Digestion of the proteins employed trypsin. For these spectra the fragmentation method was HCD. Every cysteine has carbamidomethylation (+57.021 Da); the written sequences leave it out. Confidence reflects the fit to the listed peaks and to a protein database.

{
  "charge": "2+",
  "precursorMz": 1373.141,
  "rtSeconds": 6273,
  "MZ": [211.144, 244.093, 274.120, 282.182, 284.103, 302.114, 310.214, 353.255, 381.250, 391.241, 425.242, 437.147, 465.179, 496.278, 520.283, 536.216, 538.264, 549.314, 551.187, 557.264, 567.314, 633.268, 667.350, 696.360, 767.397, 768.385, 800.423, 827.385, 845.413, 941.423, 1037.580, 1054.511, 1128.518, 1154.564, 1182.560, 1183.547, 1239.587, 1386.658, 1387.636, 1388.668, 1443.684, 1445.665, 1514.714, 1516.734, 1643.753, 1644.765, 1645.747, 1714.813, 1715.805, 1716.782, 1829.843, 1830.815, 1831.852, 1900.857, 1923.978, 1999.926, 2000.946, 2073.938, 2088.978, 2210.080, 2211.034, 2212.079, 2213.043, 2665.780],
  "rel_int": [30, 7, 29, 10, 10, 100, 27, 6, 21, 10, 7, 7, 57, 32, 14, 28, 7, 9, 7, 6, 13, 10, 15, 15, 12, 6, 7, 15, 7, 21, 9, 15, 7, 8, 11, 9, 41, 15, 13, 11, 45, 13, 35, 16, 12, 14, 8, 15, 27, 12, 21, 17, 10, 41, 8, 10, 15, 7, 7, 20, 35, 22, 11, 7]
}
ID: DWYAPIVADAEAGFGGALNCFELMK
How sure: 0.99
PTMs: only the fixed ones; Formula: C125H181N29O37S2; Cleavages seen: 20 of 24; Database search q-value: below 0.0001; Neutral mass: 2744.267 Da
Peaks accounted for:
PI internal	211.144
a2	274.120
API internal	282.182
b2-H2O	284.103
b2	302.114
PIV internal	310.214
APIV internal	381.250
y3	391.241
CFE internal	437.147
b3	465.179
PIVAD internal	496.278
y4	520.283
b4	536.216
PIVADA internal	567.314
b5	633.268
y5	667.350
y6	827.385
b7	845.413
y7	941.423
y8	1054.511
y10	1182.560
y11	1239.587
y12	1386.658
y13	1443.684
y14	1514.714
y15	1643.753
y15 M+1	1644.765
y16	1714.813
y16 M+1	1715.805
y17	1829.843
y18	1900.857
y19	1999.926
y19 M+1	2000.946
y21	2210.080